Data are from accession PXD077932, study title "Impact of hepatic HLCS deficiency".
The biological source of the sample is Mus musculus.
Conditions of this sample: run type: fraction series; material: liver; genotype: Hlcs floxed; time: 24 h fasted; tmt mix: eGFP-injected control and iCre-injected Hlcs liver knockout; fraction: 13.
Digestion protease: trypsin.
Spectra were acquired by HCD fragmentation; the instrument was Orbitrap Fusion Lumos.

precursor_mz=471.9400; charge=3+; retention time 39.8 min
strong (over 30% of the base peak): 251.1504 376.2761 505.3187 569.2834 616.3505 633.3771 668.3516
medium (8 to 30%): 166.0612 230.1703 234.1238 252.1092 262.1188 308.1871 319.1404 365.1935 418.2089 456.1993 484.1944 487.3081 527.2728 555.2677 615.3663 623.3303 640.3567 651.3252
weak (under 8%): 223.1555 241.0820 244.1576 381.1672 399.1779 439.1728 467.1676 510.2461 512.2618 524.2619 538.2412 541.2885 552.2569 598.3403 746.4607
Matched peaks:
- 376.2761: y1
- 505.3187: y2
- 633.3771: y3
- 746.4607: y4
- 251.1504: b2
- 365.1935: b3
- 512.2618: b4
- 569.2834: b5
- 668.3516: b6
- 487.3081: y2-H2O
- 244.1576: y2-H2O 2+
- 615.3663: y3-H2O
- 616.3505: y3-NH3
- 308.1871: y3-H2O 2+
- 552.2569: b5-NH3
- 651.3252: b6-NH3
- 223.1555: a2
- 541.2885: a5
- 640.3567: a6
- 234.1238: internal NF-CO
- 252.1092: internal HN
- 262.1188: internal NF
- 319.1404: internal NFG
- 399.1779: internal HNF
- 418.2089: internal NFGV
- 456.1993: internal HNFG
- 230.1703: cleaved tag
Interpretation: IHNFGVIQEK[TMT6plex] [99%]
Modifications: a TMT 6/10/11-plex tag on K10 | Elemental formula: C62[13C]4H105N16[15N]O17 | Calculated mass: 1412.7979 Da | Backbone bonds with an ion: 8 of 9 | Taxon: Mus musculus | Precursor neutral mass: 1412.798 Da